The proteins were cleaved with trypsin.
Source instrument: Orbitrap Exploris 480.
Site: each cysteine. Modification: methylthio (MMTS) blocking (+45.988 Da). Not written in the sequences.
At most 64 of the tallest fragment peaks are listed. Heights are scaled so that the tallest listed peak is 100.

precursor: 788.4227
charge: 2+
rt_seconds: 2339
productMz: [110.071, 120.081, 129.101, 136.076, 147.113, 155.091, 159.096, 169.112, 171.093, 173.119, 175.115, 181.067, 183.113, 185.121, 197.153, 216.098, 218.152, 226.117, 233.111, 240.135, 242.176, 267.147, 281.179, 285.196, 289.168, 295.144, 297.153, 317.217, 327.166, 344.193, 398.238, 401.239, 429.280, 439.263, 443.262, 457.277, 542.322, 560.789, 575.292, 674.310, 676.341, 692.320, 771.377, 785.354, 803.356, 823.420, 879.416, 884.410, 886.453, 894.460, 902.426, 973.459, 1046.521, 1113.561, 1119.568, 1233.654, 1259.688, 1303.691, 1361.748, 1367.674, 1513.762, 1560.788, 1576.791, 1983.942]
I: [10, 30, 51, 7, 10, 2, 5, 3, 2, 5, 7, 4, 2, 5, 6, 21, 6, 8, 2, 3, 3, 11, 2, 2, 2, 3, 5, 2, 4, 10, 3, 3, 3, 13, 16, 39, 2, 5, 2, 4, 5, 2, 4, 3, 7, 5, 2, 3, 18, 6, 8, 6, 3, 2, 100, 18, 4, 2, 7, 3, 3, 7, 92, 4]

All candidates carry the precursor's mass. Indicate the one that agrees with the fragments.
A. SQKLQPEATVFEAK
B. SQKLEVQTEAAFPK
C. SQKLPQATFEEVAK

Answer: C (SQKLPQATFEEVAK).

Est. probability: 99%
Matched peaks: 120.081 (imm F); 129.101 (y1-H2O); 147.113 (y1); 216.098 (b2); 218.152 (y2); 297.153 (internal PQA); 317.217 (y3); 327.166 (b3-NH3); 344.193 (b3); 429.280 (a4); 439.263 (b4-H2O); 457.277 (b4); 823.420 (y7); 894.460 (y8); 1113.561 (b10-NH3); 1119.568 (y10)